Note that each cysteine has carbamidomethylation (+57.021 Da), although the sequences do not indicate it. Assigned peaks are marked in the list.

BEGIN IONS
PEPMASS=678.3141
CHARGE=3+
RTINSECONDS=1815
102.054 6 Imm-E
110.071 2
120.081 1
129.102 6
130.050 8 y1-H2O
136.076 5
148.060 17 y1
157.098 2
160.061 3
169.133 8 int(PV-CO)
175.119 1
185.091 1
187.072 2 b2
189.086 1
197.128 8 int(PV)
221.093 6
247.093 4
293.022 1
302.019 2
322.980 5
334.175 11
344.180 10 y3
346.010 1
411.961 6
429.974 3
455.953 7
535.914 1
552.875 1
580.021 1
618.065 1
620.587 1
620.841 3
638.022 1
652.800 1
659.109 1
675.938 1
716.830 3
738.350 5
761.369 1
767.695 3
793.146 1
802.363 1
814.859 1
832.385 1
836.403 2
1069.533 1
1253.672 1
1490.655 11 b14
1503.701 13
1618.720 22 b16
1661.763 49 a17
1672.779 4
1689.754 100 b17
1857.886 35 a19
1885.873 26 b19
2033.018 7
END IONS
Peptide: ADASGTRWASSREDAGAPVE (confidence 90%)
PTMs: none
Elemental formula: C83H129N27O33
Precursor error: -2.0 ppm
Intensity explained: 71%
Bond coverage: 5 of 19
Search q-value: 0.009
Organism: Mus musculus
Neutral mass: 2031.920 Da

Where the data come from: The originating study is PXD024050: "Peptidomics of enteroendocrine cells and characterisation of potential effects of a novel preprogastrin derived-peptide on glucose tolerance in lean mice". The sample was obtained from Mus musculus. Which protease was used? None; the peptides were measured undigested. Data acquired on Q Exactive.